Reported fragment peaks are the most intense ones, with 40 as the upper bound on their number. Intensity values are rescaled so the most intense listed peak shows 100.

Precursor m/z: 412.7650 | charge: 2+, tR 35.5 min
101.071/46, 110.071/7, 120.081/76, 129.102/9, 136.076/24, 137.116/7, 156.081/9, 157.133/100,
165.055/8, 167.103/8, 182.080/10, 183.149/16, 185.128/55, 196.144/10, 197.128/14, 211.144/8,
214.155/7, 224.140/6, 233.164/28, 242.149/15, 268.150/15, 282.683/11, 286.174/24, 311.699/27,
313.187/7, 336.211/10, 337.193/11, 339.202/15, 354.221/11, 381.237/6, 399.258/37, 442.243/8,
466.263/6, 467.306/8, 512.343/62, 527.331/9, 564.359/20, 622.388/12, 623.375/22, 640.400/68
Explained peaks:
101.07: imm Q
157.13: a2
185.13: b2
214.16: internal LQ-28
242.15: internal LQ
286.17: y2
311.70: y5-18^2
313.19: b3
399.26: y3
512.34: y4
622.39: b6-18
623.38: b6-17
640.40: b6
Hits:
1. ALQLLTR(+10): 99%
Modifications: a heavy SILAC label on R7
Elemental formula: C30[13C]6H67N7[15N]4O10
Calculated monoisotopic mass: 823.5155 Da
Explained intensity: 56%
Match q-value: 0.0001
Observed mass: 823.515 Da

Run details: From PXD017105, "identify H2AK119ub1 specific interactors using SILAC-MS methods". The specimen is from Homo sapiens. Conditions of this sample: strain: HEK293T; material: nuclear extract pull-down; extract: mononucleosome pull-down, in-gel digest; bait: H2AK119ub1 mononucleosome and unmodified H2A mononucleosome mixed. Enzymatic digestion was performed using trypsin. Instrument and fragmentation method: Q Exactive, HCD.